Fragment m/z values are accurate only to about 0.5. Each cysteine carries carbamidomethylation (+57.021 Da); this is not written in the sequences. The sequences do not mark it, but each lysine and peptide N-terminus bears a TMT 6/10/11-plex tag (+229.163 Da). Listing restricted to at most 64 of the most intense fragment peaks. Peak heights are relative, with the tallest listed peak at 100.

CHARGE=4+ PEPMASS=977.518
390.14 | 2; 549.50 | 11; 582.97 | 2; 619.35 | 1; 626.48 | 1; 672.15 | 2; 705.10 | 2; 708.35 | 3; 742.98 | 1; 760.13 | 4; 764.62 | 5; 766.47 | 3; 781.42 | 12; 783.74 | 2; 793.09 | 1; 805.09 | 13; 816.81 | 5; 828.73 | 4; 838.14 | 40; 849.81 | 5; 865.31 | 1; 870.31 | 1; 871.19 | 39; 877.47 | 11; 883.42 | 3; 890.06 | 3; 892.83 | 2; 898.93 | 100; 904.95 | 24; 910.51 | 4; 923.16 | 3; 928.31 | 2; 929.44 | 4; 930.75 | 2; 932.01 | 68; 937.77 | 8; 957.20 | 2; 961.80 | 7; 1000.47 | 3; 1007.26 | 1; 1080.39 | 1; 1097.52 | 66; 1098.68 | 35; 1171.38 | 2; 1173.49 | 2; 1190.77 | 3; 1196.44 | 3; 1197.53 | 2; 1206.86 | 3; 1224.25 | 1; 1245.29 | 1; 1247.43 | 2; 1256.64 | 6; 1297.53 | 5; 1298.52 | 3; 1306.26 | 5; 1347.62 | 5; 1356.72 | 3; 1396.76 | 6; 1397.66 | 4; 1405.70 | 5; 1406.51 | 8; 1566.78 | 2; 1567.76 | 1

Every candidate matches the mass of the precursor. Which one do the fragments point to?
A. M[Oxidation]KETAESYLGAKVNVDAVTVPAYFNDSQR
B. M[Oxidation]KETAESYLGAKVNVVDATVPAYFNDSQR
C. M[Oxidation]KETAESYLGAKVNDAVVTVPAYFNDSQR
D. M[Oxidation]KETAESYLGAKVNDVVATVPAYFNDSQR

M[Oxidation]KETAESYLGAKVNDAVVTVPAYFNDSQR, labeled C.

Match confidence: firm
Fragment ions:
549.50 → y9²⁺
582.97 → b6²⁺
764.62 → b9²⁺
766.47 → y6
781.42 → b15³⁺
805.09 → b16³⁺
828.73 → b11²⁺
838.14 → b17³⁺
871.19 → b18³⁺
898.93 → y16²⁺
904.95 → b19³⁺
929.44 → y7
937.77 → b20³⁺
1000.47 → y8
1097.52 → y9
1098.68 → y9 iso1
1190.77 → y20²⁺
1196.44 → y10
1197.53 → y10 iso1
1206.86 → b16²⁺